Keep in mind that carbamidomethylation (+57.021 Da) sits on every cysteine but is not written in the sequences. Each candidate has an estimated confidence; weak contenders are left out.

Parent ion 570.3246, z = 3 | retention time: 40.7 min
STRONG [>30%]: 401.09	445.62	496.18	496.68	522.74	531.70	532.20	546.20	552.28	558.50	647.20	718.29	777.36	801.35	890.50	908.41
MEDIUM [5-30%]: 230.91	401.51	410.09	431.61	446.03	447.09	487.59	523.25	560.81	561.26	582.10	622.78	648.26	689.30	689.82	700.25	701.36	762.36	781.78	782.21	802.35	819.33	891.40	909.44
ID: KPVQVPAGITATVDGQK
Estimated confidence: 99%
Chemical formula: C75H129N21O24 | Monoisotopic mass: 1707.9519 Da | Precursor mass error: +0.0 ppm | Intensity explained: 56% | Bonds covered: 8 of 16 | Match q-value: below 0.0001 | Observed mass: 1707.952 Da
Explained peaks: 447.09 y4 | 546.20 y5 | 647.20 y6 | 718.29 y7 | 819.33 y8 | 410.09 y8++ | 552.28 b5 | 777.36 b8 | 890.50 b9 | 445.62 b9++ | 496.18 b10++ | 531.70 b11++ | 689.30 b14++ | 700.25 y7-H2O | 622.78 b13-H2O++ | 523.25 b11-NH3++ or b11-H2O++ | 781.78 b16++ or y16-H2O++ | 648.26 y6 M+1 | 701.36 y7-H2O M+1 | 891.40 b9 M+1

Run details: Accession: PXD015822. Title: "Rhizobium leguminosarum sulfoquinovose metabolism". Species of origin: Rhizobium cf. leguminosarum. Experimental condition: material: whole cell lysate; treatment: sulfoquinovose. Enzymatic digestion was performed using trypsin. The mass spectrometer used was LTQ Orbitrap Elite, with CID as the fragmentation method. MS2 resolution: low (0.5 m/z tolerance).